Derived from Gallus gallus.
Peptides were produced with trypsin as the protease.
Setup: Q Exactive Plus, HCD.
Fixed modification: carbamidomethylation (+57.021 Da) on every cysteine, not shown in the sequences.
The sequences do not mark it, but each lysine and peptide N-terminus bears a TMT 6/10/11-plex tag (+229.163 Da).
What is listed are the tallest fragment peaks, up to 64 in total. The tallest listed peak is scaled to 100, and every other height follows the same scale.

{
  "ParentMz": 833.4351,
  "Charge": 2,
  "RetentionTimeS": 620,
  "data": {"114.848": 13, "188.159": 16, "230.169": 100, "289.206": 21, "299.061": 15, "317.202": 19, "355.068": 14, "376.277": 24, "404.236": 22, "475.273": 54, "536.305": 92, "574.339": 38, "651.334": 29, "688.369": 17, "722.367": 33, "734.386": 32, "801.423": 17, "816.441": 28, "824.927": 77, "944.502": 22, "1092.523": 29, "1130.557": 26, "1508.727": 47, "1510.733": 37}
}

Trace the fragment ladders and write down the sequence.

From precursor m/z 833.4351 and charge 2+, the neutral mass comes to 1664.856 Da.

Starting from water plus a proton (19.018), the y series reads from the C-terminus:
y1 376.277: +357.259 = K(+229.16)
y2 536.305: +160.028 = C(+57.02)
y3 651.334: +115.029 = D
y4 722.367: +71.033 = A
y ion 1092.523: +370.156 = an unresolved gap
Taking the last y ion from MH+ leaves 573.34 = an unresolved gap

From the N-terminus, the b series, with one proton (1.007) as its origin:
b1 317.202: +316.195 = S with the terminal +229.16
b2 404.236: +87.034 = S
b3 475.273: +71.037 = A
b4 574.339: +99.066 = V
b5 688.369: +114.030 = N
b6 816.441: +128.072 = Q
b7 944.502: +128.061 = Q
b9 1130.557: +186.055 = a gap, perhaps A + D, or E + G
The gap from the last b ion to the whole peptide (MH+, less water) is 517.30, which corresponds to a gap, perhaps C(+57.02) + K(+229.16)

Answer: the peptide is SSAVNQQADCK, with calculated mass 1664.856 Da.

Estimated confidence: 99%
Peak identities:
y_1 +K	376.277
y_2 +C	536.305
y_3 +D	651.334
y_4 +A	722.367
y_7 +NQQ	1092.523
b_1 +S	317.202
b_2 +S	404.236
b_3 +A	475.273
b_4 +V	574.339
b_5 +N	688.369
b_6 +Q	816.441
b_7 +Q	944.502
b_9 +AD	1130.557
a_1	289.206
prec-NH3++	824.927
cleaved tag	230.169